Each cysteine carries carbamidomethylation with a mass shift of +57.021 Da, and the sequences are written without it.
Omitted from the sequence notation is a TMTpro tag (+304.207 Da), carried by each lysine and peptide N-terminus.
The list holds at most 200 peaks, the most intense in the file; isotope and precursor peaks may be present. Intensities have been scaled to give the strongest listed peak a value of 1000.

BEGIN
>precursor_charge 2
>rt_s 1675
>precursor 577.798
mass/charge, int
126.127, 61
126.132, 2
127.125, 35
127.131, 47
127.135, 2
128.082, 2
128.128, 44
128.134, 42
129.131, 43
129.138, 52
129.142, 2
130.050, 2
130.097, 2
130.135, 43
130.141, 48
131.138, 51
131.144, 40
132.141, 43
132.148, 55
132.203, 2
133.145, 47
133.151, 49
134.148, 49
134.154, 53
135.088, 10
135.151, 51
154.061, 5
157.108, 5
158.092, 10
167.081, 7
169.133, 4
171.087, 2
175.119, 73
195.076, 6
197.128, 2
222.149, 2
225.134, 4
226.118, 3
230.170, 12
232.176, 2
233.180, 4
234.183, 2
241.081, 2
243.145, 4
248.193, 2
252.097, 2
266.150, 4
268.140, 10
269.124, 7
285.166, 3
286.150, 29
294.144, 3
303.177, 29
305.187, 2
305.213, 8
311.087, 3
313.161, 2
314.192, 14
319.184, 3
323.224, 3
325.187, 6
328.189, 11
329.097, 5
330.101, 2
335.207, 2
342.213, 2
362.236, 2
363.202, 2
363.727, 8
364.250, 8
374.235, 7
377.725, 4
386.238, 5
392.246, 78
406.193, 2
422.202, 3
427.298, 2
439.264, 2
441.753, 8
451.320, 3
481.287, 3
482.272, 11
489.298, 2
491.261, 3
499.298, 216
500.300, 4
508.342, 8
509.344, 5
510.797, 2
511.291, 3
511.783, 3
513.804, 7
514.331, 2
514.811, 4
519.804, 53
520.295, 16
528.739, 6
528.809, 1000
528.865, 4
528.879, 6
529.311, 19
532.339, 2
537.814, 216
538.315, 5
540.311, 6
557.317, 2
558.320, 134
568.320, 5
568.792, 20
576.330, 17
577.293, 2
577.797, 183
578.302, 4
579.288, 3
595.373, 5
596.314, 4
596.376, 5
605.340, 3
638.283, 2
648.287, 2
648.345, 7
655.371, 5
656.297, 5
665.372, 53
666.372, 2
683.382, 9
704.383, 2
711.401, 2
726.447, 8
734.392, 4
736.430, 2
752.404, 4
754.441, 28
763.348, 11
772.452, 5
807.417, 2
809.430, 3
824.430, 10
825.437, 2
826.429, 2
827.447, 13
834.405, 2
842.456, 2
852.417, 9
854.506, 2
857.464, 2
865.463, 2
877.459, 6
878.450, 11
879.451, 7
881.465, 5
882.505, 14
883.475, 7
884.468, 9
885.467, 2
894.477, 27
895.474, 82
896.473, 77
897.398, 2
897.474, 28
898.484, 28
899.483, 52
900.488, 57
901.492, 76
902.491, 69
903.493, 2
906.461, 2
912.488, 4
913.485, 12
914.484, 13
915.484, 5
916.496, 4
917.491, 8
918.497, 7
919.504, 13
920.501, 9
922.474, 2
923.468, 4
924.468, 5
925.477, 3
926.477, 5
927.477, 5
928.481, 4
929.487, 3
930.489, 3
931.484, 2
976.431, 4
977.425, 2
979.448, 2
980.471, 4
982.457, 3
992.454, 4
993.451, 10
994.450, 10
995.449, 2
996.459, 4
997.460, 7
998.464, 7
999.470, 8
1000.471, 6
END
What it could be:
1. SPS(+79.97)PVQR	98%
Mods: phosphorylation on S3 | Molecular formula: C40[13C]7H81N12[15N]2O17P | Calculated monoisotopic mass: 1153.5817 Da | Bonds covered: 5 of 6 | Protein: Probable helicase with zinc finger domain (HELZ, P42694) | Position in protein: 1177-1183 | Protein's organism: Homo sapiens | Order taken from the database: P4-V5
Assignments:
528.809,prec-H3PO4^2+
499.298,y4
577.797,prec^2+
558.320,b3-H3PO4
392.246,b1
175.119,y1
126.127,reporter ion
132.148,reporter ion
134.154,reporter ion
665.372,y6-H3PO4
129.138,reporter ion
131.138,reporter ion
135.151,reporter ion
134.148,reporter ion
133.151,reporter ion
130.141,reporter ion
127.131,reporter ion
133.145,reporter ion
128.128,reporter ion
132.141,reporter ion
130.135,reporter ion
129.131,reporter ion
128.134,reporter ion
131.144,reporter ion
127.125,reporter ion
303.177,y2
286.150,y2-NH3
754.441,b5-H3PO4
568.792,prec-H2O^2+
529.311,prec-H3PO4^2+ 13C
882.505,b6-H3PO4
763.348,y6
482.272,y4-NH3
158.092,y1-NH3
852.417,b5
364.250,a1
305.213,intact tag
325.187,internal PVQ
656.297,b3
568.320,y5-H3PO4
655.371,b4-H3PO4
157.108,y1-H2O
169.133,internal PV-CO
500.300,y4 13C
578.302,prec^2+ 13C
980.471,b6
481.287,y4-H2O
285.166,y2-H2O
489.298,b2
126.132,reporter ion
197.128,internal PV
129.142,reporter ion
666.372,y6-H3PO4 13C
127.135,reporter ion
648.287,y5-H2O
638.283,b3-H2O
834.405,b5-H2O

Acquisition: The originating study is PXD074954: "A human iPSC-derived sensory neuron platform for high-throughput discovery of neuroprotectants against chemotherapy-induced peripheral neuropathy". The material is from Homo sapiens. The sample: run type: fraction series; extract: Fe-NTA phosphopeptide enrichment; fraction: 8. Cleavage enzyme: trypsin. For these measurements the instrument was Orbitrap Ascend and fragmentation was done by HCD.